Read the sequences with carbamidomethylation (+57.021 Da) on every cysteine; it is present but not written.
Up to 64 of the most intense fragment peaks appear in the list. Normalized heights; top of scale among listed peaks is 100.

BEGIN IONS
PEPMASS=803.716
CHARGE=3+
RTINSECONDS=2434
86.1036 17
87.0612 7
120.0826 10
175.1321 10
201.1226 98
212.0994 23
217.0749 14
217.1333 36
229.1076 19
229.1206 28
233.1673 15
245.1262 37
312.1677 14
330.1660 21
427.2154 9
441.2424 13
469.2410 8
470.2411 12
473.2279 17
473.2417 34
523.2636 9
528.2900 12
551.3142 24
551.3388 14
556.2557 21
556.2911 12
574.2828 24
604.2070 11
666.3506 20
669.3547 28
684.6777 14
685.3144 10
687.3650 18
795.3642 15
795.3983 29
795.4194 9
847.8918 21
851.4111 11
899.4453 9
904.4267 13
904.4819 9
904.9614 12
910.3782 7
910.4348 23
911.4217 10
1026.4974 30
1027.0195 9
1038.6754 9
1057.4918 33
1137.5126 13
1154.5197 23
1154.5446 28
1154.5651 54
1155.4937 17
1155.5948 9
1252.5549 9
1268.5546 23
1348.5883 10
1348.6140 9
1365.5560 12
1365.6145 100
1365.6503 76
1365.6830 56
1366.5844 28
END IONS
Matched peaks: 551.3388: y4; 666.3506: y5 +D; 795.3983: y6 +E; 910.4348: y7 +D; 1057.4918: y8 +F; 1154.5446: y9 +P; 1365.6503: y11 +PN; 847.8918: y14++ +DTI; 1026.4974: y17++ +PFL; 229.1206: b2 +DI; 1137.5126: y9-NH3; 1348.6140: y11-NH3; 201.1226: a2; 330.1660: a3; 427.2154: int DTIP; 473.2417: int PFLD; 574.2828: int PFLDT; 687.3650: int PFLDTI; 120.0826: imm. F
Top hit: DIEPFLDTIPNPFDEDFTKR, 0.99
Formula: C110H161N25O36; Theoretical neutral mass: 2408.1536 Da; Intensity explained: 39%; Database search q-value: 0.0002; Precursor neutral mass: 2408.126 Da

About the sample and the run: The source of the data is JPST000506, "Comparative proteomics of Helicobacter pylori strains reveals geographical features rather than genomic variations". Conditions of this sample: organism: Helicobacter pylori. Proteins were digested with trypsin.